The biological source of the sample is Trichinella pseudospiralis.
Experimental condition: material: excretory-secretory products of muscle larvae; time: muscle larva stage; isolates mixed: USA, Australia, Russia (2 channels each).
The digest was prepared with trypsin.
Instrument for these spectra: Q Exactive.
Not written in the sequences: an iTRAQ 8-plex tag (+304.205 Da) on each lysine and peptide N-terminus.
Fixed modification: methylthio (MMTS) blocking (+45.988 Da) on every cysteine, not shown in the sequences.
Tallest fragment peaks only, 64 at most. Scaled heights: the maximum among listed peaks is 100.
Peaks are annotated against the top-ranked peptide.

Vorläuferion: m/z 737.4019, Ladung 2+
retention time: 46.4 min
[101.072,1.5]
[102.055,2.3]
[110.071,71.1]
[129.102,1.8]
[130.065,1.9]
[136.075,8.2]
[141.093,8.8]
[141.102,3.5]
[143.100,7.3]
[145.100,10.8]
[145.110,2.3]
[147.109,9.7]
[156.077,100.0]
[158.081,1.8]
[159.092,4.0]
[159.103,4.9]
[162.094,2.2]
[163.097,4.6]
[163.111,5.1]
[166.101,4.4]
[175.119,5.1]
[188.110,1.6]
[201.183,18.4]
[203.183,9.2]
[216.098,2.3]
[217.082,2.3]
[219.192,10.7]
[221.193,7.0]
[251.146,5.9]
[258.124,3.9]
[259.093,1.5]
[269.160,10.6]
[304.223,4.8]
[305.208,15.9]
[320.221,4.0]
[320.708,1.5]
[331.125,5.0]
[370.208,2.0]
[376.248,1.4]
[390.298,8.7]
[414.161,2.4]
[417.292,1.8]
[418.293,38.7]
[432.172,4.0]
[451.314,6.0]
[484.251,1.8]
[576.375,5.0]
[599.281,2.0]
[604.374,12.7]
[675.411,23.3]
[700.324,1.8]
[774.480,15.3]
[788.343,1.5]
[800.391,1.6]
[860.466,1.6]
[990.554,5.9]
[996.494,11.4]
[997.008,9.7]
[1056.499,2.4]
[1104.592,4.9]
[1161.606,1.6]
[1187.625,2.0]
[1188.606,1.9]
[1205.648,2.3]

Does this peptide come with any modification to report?
No modification to report.

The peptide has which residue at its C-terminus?
Residue: histidine (H).

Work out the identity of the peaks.
* 156.077 = y1
* 110.071 = imm(H)
* 418.293 = b1
* 675.411 = b3
* 774.480 = b4
* 604.374 = b2
* 269.160 = y2
* 390.298 = a1
* 990.554 = b6
* 576.375 = a2
* 331.125 = internal TDN
* 1104.592 = b7
* 432.172 = internal TDNT
* 159.092 = imm(W)
* 258.124 = internal WA
* 1056.499 = y9
* 1205.648 = b8
* 217.082 = internal TD
* 216.098 = internal NT
* 1187.625 = b8-H2O
* 370.208 = y3
* 599.281 = y5
* 1188.606 = b8-NH3
* 700.324 = y6
* 484.251 = y4

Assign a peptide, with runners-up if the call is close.
#1 IWAVTDNTLH (confidence 0.99)

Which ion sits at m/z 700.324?
For m/z 700.324, the assignment is y6: the last 6 residues (TDNTLH), charge 1+.

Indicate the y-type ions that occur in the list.
y1, y2, y3, y4, y5, y6 and y9.

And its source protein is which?
38 kDa excretory/secretory protein (Q8MTB3), residues 250 to 259; the same sequence is also encoded elsewhere (other genes: 2).

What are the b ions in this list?
b1, b2, b3, b4, b6, b7 and b8.